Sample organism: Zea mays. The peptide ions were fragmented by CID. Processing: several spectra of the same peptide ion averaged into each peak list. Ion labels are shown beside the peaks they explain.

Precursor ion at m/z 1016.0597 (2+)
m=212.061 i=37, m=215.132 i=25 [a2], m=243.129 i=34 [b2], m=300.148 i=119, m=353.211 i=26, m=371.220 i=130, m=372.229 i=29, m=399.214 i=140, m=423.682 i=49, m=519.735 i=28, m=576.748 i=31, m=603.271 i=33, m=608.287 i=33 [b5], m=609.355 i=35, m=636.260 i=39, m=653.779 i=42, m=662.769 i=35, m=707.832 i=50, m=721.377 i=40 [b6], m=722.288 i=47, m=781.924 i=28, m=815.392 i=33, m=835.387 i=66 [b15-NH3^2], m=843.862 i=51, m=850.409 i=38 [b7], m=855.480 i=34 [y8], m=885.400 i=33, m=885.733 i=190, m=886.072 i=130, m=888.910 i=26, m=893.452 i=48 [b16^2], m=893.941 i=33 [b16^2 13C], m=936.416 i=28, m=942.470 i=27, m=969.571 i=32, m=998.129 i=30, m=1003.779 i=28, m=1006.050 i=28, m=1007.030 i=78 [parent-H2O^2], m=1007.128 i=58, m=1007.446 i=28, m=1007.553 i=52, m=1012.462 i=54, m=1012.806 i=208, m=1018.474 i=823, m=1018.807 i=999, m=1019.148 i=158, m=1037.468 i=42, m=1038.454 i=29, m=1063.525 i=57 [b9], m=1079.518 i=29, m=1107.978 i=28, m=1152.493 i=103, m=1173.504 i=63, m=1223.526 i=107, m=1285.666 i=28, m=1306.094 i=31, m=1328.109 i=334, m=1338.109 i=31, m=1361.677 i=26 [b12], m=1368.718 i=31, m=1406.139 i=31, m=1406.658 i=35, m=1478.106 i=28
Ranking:
#1 ELLDHLENVLANEPVVVK: fairly high
Modified residues: none; Elemental formula: C91H151N23O29; Residues whose order the peaks leave open: E1-L2, L3-H5, N8-V9, A11-N12, E13-V16, V17-K18